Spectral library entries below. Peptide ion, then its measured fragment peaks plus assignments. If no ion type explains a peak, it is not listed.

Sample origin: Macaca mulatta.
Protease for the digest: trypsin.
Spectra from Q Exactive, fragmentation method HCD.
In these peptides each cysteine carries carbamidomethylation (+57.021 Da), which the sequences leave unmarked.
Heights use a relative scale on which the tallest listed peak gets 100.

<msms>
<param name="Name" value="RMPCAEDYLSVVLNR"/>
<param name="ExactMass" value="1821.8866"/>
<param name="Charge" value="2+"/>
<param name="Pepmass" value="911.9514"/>
<ions>
  <p mz="112.088" I="3" ann="imm. R-NH3"/>
  <p mz="133.043" I="3" ann="imm. C(cam)"/>
  <p mz="136.076" I="4" ann="imm. Y"/>
  <p mz="157.109" I="11" ann="y1-H2O"/>
  <p mz="175.119" I="45" ann="y1"/>
  <p mz="258.090" I="3" ann="internal-PC"/>
  <p mz="260.154" I="3" ann="a2"/>
  <p mz="271.123" I="5" ann="b2-NH3"/>
  <p mz="272.135" I="13" ann="y2-NH3"/>
  <p mz="288.150" I="10" ann="b2"/>
  <p mz="385.220" I="8" ann="y3-NH3"/>
  <p mz="389.132" I="4" ann="internal-MPC"/>
  <p mz="402.246" I="5" ann="y3"/>
  <p mz="458.172" I="4" ann="internal-PCAE"/>
  <p mz="476.145" I="3" ann="internal-CAED"/>
  <p mz="501.310" I="3" ann="y4"/>
  <p mz="573.193" I="4" ann="internal-PCAED"/>
  <p mz="612.259" I="5" ann="b10²⁺"/>
  <p mz="652.792" I="4" ann="b11-H2O²⁺"/>
  <p mz="745.310" I="5" ann="b6"/>
  <p mz="768.377" I="4" ann="y13²⁺"/>
  <p mz="860.336" I="53" ann="b7"/>
  <p mz="902.943" I="21" ann="precursor-H2O²⁺"/>
  <p mz="903.439" I="100" ann="precursor-NH3²⁺"/>
  <p mz="963.561" I="51" ann="y8"/>
  <p mz="1078.589" I="11" ann="y9"/>
  <p mz="1421.647" I="8" ann="b12"/>
  <p mz="1535.751" I="9" ann="y13"/>
  <p mz="1648.760" I="10" ann="b14"/>
  <p mz="1666.783" I="12" ann="y14"/>
</ions>
</msms>
Probability: 0.99

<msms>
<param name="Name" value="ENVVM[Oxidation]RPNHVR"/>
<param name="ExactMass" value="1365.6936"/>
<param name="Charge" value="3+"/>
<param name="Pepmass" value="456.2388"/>
<ions>
  <p mz="102.055" I="32" ann="a1"/>
  <p mz="110.072" I="76" ann="imm. H"/>
  <p mz="157.108" I="6" ann="y1-H2O"/>
  <p mz="175.119" I="39" ann="y1"/>
  <p mz="216.098" I="5" ann="a2"/>
  <p mz="226.083" I="35" ann="b2-H2O"/>
  <p mz="244.093" I="27" ann="b2"/>
  <p mz="325.151" I="26" ann="b3-H2O"/>
  <p mz="389.724" I="30" ann="y6²⁺"/>
  <p mz="411.241" I="6" ann="y3"/>
  <p mz="431.243" I="62" ann="y7-CH4SO²⁺"/>
  <p mz="463.243" I="98" ann="y7²⁺"/>
  <p mz="480.777" I="100" ann="y8-CH4SO²⁺"/>
  <p mz="504.260" I="6" ann="y8-NH3²⁺"/>
  <p mz="512.777" I="93" ann="y8²⁺"/>
  <p mz="530.310" I="45" ann="y9-CH4SO²⁺"/>
  <p mz="562.310" I="35" ann="y9²⁺"/>
  <p mz="619.335" I="5" ann="y10²⁺"/>
  <p mz="622.341" I="21" ann="y5"/>
</ions>
</msms>
Probability: 0.99

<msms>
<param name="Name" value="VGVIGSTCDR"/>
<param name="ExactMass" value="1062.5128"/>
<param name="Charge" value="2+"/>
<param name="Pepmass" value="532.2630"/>
<ions>
  <p mz="127.050" I="9" ann="internal-GS-H2O"/>
  <p mz="129.103" I="12" ann="a2"/>
  <p mz="145.061" I="2" ann="internal-GS"/>
  <p mz="157.097" I="18" ann="b2"/>
  <p mz="171.112" I="2" ann="internal-IG"/>
  <p mz="175.119" I="14" ann="y1"/>
  <p mz="185.165" I="14" ann="internal-VI-CO"/>
  <p mz="213.159" I="4" ann="internal-VI"/>
  <p mz="228.171" I="1" ann="a3"/>
  <p mz="256.165" I="50" ann="b3"/>
  <p mz="270.180" I="5" ann="internal-GVI"/>
  <p mz="273.117" I="1" ann="y2-NH3"/>
  <p mz="290.145" I="1" ann="y2"/>
  <p mz="341.254" I="9" ann="a4"/>
  <p mz="369.249" I="2" ann="b4"/>
  <p mz="395.679" I="2" ann="y7-H2O²⁺"/>
  <p mz="404.681" I="5" ann="y7²⁺"/>
  <p mz="450.176" I="4" ann="y3"/>
  <p mz="551.224" I="6" ann="y4"/>
  <p mz="638.255" I="17" ann="y5"/>
  <p mz="677.265" I="2" ann="y6-H2O"/>
  <p mz="678.253" I="4" ann="y6-NH3"/>
  <p mz="695.277" I="100" ann="y6"/>
  <p mz="808.361" I="40" ann="y7"/>
  <p mz="907.423" I="5" ann="y8"/>
  <p mz="964.456" I="11" ann="y9"/>
</ions>
</msms>
Probability: 0.99

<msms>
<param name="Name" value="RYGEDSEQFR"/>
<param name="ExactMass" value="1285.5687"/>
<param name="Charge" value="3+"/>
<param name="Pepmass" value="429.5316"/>
<ions>
  <p mz="101.071" I="15" ann="imm. Q"/>
  <p mz="102.055" I="68" ann="imm. E"/>
  <p mz="112.087" I="9" ann="imm. R-NH3"/>
  <p mz="120.081" I="65" ann="imm. F"/>
  <p mz="136.076" I="17" ann="imm. Y"/>
  <p mz="158.092" I="14" ann="y1-NH3"/>
  <p mz="175.119" I="53" ann="y1"/>
  <p mz="199.071" I="16" ann="internal-SE-H2O"/>
  <p mz="217.082" I="8" ann="internal-SE"/>
  <p mz="320.171" I="18" ann="b2"/>
  <p mz="322.188" I="44" ann="y2"/>
  <p mz="377.192" I="42" ann="b3"/>
  <p mz="432.235" I="11" ann="y3-H2O"/>
  <p mz="433.221" I="22" ann="y3-NH3"/>
  <p mz="450.245" I="100" ann="y3"/>
  <p mz="478.242" I="14" ann="a4"/>
  <p mz="506.236" I="44" ann="b4"/>
  <p mz="561.277" I="17" ann="y4-H2O"/>
  <p mz="579.287" I="33" ann="y4"/>
  <p mz="603.249" I="9" ann="b5-H2O"/>
  <p mz="621.260" I="68" ann="b5"/>
  <p mz="666.316" I="19" ann="y5"/>
  <p mz="690.282" I="23" ann="b6-H2O"/>
  <p mz="708.294" I="21" ann="b6"/>
</ions>
</msms>
Probability: 0.99

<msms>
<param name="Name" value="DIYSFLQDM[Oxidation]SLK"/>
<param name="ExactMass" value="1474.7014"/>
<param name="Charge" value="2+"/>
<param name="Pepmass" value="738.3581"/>
<ions>
  <p mz="101.071" I="4" ann="imm. Q"/>
  <p mz="120.081" I="28" ann="imm. F"/>
  <p mz="136.076" I="100" ann="imm. Y"/>
  <p mz="147.113" I="6" ann="y1"/>
  <p mz="201.123" I="95" ann="a2"/>
  <p mz="214.153" I="3" ann="internal-LQ-CO"/>
  <p mz="223.108" I="5" ann="internal-YS-CO"/>
  <p mz="229.118" I="53" ann="b2"/>
  <p mz="233.092" I="3" ann="internal-YS-H2O"/>
  <p mz="242.150" I="3" ann="internal-LQ"/>
  <p mz="251.102" I="15" ann="internal-YS"/>
  <p mz="347.227" I="6" ann="y3"/>
  <p mz="392.181" I="13" ann="b3"/>
  <p mz="461.205" I="7" ann="b4-H2O"/>
  <p mz="494.263" I="5" ann="y4"/>
  <p mz="545.289" I="4" ann="y5-CH4SO"/>
  <p mz="608.273" I="6" ann="b5-H2O"/>
  <p mz="609.289" I="21" ann="y5"/>
  <p mz="720.324" I="4" ann="y6-NH3"/>
  <p mz="786.431" I="17" ann="y7-CH4SO"/>
  <p mz="850.435" I="39" ann="y7"/>
  <p mz="933.501" I="7" ann="y8-CH4SO"/>
  <p mz="997.498" I="18" ann="y8"/>
  <p mz="1084.534" I="26" ann="y9"/>
  <p mz="1183.598" I="6" ann="y10-CH4SO"/>
  <p mz="1247.582" I="17" ann="y10"/>
</ions>
</msms>
Probability: 0.99